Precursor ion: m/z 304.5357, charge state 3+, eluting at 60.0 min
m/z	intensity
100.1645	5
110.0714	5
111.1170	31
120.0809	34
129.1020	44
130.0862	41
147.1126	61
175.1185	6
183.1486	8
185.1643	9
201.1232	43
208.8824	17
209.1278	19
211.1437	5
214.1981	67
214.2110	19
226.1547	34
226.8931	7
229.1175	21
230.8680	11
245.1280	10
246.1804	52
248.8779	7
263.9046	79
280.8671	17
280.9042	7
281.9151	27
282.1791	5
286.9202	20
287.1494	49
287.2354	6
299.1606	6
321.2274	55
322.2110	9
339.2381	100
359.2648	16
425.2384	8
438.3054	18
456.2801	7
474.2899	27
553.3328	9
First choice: KPIVDIVK
P(correct): 99%
Elemental formula: C43H78N10O11
Share of listed intensity explained: 56%
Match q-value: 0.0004
Measured neutral mass: 910.585 Da
Assigned peaks: 339.2381 b3 | 147.1126 y1 | 321.2274 b3-H2O | 246.1804 y2 | 129.1020 y1-H2O | 201.1232 internal DI-CO | 130.0862 y1-NH3 | 226.1547 b2 | 474.2899 y4 | 229.1175 internal DI | 209.1278 b2-NH3 | 438.3054 b4 | 359.2648 y3 | 322.2110 b3-NH3 | 553.3328 b5 | 425.2384 internal PIVD | 456.2801 y4-H2O | 211.1437 b4-NH3++

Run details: Sample: Nautilia sp. PV-1. The study examines how hydrostatic pressure affects protein expression in a piezophilic, thermophilic, chemolithoautotrophic deep-sea vent bacterium. Cells were grown in a high-pressure continuous culture at high pressure (20 MPa) and low pressure, and in low-pressure batch culture, and compared by label-free spectral-counting proteomics with two biological and two technical replicates. Sample details: strain: PV-1; material: cells; genome: NZ_CP026530. The proteins were cleaved with trypsin. The instrument was Q Exactive HF.